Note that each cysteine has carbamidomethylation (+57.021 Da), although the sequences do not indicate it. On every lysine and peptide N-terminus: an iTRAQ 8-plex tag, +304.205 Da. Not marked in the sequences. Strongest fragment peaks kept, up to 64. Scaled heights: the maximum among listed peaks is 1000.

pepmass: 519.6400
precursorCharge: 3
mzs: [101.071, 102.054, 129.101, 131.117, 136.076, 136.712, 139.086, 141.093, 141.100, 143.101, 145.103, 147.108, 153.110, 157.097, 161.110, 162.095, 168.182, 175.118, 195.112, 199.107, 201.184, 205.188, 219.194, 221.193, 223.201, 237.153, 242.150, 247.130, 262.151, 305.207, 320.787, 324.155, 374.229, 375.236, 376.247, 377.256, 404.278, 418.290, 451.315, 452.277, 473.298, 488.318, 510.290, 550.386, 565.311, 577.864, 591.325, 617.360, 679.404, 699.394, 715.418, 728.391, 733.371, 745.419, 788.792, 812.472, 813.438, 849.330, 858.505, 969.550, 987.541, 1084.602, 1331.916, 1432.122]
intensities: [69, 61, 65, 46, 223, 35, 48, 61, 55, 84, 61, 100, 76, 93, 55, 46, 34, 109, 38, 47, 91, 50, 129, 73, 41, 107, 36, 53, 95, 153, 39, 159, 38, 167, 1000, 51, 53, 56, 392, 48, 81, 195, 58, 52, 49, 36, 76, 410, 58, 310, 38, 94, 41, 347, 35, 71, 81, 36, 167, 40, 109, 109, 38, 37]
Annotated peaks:
ion	m/z
Imm-Q	101.07
Imm-E	102.05
y1	175.12
internal-PP	195.11
internal-LQ	242.15
y2	262.15
internal-PPE	324.16
y3	375.24
b1	376.25
b2	473.30
y4	488.32
y10++	591.33
y5	617.36
b4	699.39
y6-NH3	728.39
y6	745.42
b5	812.47
y7	858.51
y8-H2O	969.55
y8	987.54
y9	1084.60
Possible peptides: {"APPELQEILSR": "very high, 99%"}
PTMs: only the fixed ones
Chemical formula: C62[13C]7H117N18[15N]O21
Monoisotopic mass: 1555.8877 Da
Precursor error: +6.7 ppm
Bonds covered: 10 of 10
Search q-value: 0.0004
Protein match: Methyltransferase FkbM domain-containing protein (PTTT1_LOCUS29393, A0A8J9S8T2)
Position in protein: 292-302
Measured neutral mass: 1555.898 Da
Residues whose order the peaks leave open: none

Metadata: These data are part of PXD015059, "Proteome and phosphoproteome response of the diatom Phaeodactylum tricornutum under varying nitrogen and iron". Sample species: Phaeodactylum tricornutum. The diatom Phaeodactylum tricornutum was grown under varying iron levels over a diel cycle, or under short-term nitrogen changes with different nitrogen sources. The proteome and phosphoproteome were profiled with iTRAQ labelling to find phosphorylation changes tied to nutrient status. Experimental condition: material: cells. Digest: trypsin. Tandem mass spectra were obtained on LTQ Orbitrap Velos.